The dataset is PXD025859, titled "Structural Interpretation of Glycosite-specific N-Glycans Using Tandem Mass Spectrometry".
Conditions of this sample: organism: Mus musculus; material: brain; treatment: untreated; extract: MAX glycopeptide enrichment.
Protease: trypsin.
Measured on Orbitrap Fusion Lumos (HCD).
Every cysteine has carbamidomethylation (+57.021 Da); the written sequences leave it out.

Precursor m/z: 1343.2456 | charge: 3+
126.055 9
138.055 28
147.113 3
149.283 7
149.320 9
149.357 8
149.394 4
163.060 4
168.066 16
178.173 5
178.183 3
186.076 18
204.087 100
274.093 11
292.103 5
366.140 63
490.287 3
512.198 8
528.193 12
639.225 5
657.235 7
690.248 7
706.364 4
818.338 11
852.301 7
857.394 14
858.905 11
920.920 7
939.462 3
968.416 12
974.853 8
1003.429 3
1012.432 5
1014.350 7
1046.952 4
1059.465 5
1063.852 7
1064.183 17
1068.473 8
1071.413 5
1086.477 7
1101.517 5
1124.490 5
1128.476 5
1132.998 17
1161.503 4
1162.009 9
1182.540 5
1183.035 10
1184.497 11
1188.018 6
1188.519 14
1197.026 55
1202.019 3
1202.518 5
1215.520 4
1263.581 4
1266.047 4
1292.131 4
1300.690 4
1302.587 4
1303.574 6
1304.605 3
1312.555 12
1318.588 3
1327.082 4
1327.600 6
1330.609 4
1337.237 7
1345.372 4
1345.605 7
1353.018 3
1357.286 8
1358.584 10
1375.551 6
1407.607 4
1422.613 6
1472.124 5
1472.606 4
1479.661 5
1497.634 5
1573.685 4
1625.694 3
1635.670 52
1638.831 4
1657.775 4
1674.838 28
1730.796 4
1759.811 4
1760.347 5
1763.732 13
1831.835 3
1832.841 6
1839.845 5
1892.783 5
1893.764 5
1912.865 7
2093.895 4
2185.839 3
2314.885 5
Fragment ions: nothing assigned
Leading candidate: no reliable match